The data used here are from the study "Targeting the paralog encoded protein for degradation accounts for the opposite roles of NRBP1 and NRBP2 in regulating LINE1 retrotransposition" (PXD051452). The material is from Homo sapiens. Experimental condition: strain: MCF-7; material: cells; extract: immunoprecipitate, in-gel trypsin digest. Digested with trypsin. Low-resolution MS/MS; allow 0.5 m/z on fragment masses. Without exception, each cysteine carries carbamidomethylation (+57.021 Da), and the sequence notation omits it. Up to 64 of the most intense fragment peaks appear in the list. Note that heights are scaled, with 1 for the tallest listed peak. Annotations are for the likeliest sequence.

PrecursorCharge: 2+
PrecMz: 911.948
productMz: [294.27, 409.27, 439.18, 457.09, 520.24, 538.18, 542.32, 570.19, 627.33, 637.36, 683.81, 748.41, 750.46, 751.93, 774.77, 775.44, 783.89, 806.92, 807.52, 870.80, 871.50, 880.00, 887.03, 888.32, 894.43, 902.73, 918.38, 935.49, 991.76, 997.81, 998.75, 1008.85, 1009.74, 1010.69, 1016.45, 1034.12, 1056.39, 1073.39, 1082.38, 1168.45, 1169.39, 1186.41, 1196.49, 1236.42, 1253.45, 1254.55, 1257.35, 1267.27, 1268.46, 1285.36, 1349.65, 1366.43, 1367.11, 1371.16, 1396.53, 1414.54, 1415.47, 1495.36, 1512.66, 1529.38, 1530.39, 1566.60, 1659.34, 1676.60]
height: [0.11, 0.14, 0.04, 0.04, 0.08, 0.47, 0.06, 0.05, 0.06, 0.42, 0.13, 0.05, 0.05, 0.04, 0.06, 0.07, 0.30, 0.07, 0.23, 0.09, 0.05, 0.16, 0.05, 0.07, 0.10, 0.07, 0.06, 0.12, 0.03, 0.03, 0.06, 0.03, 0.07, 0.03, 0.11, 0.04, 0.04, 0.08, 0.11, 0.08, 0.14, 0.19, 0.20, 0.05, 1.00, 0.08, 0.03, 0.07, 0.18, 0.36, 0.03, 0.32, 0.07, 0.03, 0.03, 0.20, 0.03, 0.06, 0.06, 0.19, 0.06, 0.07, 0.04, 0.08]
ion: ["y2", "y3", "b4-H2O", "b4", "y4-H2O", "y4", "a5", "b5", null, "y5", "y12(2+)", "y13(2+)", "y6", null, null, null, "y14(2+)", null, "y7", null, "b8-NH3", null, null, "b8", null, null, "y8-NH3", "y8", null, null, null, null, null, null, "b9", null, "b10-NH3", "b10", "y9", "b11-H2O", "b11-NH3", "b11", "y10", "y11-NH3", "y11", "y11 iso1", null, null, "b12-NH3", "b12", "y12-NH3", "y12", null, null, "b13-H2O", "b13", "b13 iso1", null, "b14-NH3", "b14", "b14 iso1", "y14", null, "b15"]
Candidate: LE(+14.02)AELGNM(+15.99)QGLVEDFK (confidence 0.85) or another sequence or form (confidence 0.15)
Formula: C79H127N19O28S; Matched intensity: 82%; Species: Homo sapiens